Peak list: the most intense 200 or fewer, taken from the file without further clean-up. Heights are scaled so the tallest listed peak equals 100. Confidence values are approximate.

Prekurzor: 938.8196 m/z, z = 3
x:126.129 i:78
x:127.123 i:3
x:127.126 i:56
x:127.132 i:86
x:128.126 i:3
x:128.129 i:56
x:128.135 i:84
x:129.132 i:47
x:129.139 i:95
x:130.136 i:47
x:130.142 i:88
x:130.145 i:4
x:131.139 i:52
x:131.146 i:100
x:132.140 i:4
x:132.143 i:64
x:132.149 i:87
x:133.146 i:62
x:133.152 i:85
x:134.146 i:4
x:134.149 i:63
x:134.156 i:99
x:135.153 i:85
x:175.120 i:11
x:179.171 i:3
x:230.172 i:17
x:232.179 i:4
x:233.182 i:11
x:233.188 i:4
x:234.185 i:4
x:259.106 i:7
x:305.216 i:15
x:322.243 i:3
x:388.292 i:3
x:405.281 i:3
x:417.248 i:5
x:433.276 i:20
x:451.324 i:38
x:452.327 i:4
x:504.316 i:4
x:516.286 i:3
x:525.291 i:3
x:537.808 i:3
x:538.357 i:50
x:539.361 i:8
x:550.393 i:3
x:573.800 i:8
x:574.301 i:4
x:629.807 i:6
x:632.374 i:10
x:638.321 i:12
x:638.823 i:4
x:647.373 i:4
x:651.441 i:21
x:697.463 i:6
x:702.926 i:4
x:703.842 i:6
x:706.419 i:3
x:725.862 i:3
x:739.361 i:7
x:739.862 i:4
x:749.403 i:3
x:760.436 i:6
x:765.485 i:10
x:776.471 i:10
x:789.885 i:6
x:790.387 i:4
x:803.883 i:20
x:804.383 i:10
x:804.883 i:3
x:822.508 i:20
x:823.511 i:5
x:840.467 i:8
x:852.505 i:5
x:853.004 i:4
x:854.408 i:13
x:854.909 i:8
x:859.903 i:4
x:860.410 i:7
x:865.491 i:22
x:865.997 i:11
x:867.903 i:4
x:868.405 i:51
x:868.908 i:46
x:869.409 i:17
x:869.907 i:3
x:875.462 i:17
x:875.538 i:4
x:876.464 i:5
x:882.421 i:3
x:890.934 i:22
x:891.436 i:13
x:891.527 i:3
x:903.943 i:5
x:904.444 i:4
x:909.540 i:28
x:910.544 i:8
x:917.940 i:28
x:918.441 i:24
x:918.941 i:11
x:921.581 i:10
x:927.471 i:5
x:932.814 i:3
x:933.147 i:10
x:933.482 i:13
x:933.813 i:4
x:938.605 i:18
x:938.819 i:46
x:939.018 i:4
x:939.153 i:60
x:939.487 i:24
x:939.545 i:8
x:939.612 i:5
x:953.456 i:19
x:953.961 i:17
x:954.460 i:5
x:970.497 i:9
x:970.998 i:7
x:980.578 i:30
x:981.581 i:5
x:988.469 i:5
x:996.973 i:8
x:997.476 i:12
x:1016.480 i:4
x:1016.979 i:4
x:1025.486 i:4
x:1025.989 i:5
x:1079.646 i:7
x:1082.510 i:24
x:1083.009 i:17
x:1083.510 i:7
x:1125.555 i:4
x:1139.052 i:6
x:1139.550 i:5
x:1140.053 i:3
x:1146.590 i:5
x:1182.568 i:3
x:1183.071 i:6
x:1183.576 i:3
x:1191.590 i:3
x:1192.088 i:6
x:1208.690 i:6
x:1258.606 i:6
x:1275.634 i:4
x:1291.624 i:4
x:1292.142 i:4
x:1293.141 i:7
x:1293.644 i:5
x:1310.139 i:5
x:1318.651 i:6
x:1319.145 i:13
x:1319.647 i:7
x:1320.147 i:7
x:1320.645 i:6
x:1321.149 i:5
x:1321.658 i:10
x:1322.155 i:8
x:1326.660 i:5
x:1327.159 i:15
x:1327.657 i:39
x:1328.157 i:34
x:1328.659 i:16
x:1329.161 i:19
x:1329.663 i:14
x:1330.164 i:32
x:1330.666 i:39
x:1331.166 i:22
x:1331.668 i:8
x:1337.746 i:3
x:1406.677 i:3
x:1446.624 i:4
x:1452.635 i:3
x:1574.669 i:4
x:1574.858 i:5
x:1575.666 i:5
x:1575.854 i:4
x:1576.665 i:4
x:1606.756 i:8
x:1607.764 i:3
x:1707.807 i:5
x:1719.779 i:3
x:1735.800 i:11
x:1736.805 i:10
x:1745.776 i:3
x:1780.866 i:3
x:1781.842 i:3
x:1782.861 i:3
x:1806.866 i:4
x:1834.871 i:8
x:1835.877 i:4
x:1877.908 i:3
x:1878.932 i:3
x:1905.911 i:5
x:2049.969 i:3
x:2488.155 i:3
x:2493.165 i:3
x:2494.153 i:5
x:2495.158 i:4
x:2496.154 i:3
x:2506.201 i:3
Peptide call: [+304.2071]-QAQQDRDEMAEEVASGNLSK[+304.2071]
Reliability: confident
Other possibilities: none found
Modifications: a TMTpro tag on the N-terminus and a TMTpro tag on K20
Calculated monoisotopic mass: 2813.4111 Da
Precursor mass error: +9.2 ppm
Matched intensity: 77%
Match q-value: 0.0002
From protein: Myosin-14 (Myh14, Q6URW6)
Protein positions: 1726-1745
Precursor neutral mass: 2813.437 Da
Ion assignments: 126.13 is reporter; 127.12 is reporter; 127.13 is reporter; 127.13 is reporter; 128.13 is reporter; 128.13 is reporter; 128.14 is reporter; 129.13 is reporter; 129.14 is reporter; 130.14 is reporter; 130.14 is reporter; 130.15 is reporter; 131.14 is reporter; 131.15 is reporter; 132.14 is reporter; 132.14 is reporter; 132.15 is reporter; 133.15 is reporter; 133.15 is reporter; 134.15 is reporter; 134.15 is reporter; 134.16 is reporter; 135.15 is reporter; 259.11 is int. SGN; 305.22 is tag ion; 405.28 is a(1); 433.28 is b(1); 451.32 is y(1); 452.33 is y(1)+i; 504.32 is b(2); 516.29 is b(6)^2; 538.36 is y(2); 539.36 is y(2)+i; 573.80 is b(7)^2; 574.30 is b(7)^2+i; 629.81 is b(8)-17^2; 632.37 is b(3); 638.32 is b(8)^2; 638.82 is b(8)^2+i; 651.44 is y(3); 703.84 is b(9)^2; 739.36 is b(10)^2; 739.86 is b(10)^2+i; 760.44 is b(4); 765.49 is y(4); 803.88 is b(11)^2; 804.38 is b(11)^2+i; 804.88 is b(11)^2+2i; 822.51 is y(5); 823.51 is y(5)+i; 868.41 is b(12)^2; 868.91 is b(12)^2+i; 869.41 is b(12)^2+2i; 869.91 is b(12)^2+3i; 875.46 is b(5); 876.46 is b(5)+i; 891.53 is y(6)-18; 909.54 is y(6); 910.54 is y(6)+i; 917.94 is b(13)^2; 918.44 is b(13)^2+i; 918.94 is b(13)^2+2i; 932.81 is parent-18^3; 933.15 is parent-17^3; 933.48 is parent-17^3+i; 933.81 is parent-17^3+2i; 938.82 is parent^3; 939.15 is parent^3+i; 939.49 is parent^3+2i; 953.46 is b(14)^2; 953.96 is b(14)^2+i; 954.46 is b(14)^2+2i; 970.50 is y(15)^2; 971.00 is y(15)^2+i; 980.58 is y(7); 981.58 is y(7)+i; 988.47 is b(15)-17^2; 996.97 is b(15)^2; 997.48 is b(15)^2+i; 1016.48 is b(16)-18^2; 1016.98 is b(16)-18^2+i; 1025.49 is b(16)^2; 1025.99 is b(16)^2+i; 1079.65 is y(8); 1082.51 is b(17)^2; 1083.01 is b(17)^2+i; 1083.51 is b(17)^2+2i; 1139.05 is b(18)^2; 1139.55 is b(18)^2+i; 1140.05 is b(18)^2+2i; 1146.59 is b(7); 1182.57 is b(19)^2; 1183.07 is y(19)-17^2; 1183.58 is y(19)-17^2+i; 1191.59 is y(19)^2; 1192.09 is y(19)^2+i; 1208.69 is y(9); 1258.61 is b(8)-17; 1275.63 is b(8); 1337.75 is y(10); 1406.68 is b(9); 1606.76 is b(11); 1607.76 is b(11)+i; 1707.81 is a(12); 1735.80 is b(12); 1736.81 is b(12)+i; 1806.87 is a(13); 1834.87 is b(13); 1835.88 is b(13)+i; 1877.91 is a(14); 1905.91 is b(14); 2049.97 is b(16)

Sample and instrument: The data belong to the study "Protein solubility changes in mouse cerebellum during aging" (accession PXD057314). The sample was taken from Mus musculus. Tissue fractions separated on short gels, in-gel trypsin digestion, TMT 18-plex labelling, pooling, basic pH RP offline fractionation, then nano C18 RP LC-MS/MS (90 min) on Orbitrap Exploris 480 in data-dependent HCD mode. Sample conditions: run type: fraction series; material: cerebellum; fraction: 42. Protease: trypsin. The instrument was Orbitrap Exploris 480, and the fragmentation method was HCD.